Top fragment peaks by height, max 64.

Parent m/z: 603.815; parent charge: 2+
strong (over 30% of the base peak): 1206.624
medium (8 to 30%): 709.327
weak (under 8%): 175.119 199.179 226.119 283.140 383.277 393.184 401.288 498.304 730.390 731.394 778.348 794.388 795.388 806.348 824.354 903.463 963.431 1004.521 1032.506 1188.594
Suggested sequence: LLRN(deam)GNYAER [0.90]
PTMs: deamidation on N4; Chemical formula: C51H83N17O17; Intensity explained: 84%; Bonds covered: 4 of 9; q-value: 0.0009; Protein: Histone H2A (LOC118278899, A0A9R0DI73); Protein positions: 33-42; Taxon: Spodoptera frugiperda
Interpreted peaks:
precursor	1206.624
y6	709.327
b4	498.304
y7	824.354
y1	175.119
b9	1032.506
b8	903.463
y8-NH3	963.431
b3	383.277
y7-H2O	806.348
a9	1004.521
a2	199.179

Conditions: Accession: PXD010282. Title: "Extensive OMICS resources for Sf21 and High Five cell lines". The study covers Spodoptera frugiperda and Trichoplusia ni. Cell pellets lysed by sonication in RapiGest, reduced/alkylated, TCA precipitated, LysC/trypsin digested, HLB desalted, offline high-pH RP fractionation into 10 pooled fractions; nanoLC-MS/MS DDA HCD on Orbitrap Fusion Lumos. Digestion protease: trypsin. Multiply charged fragments may be listed at their singly charged m/z, since the data were charge-deconvoluted.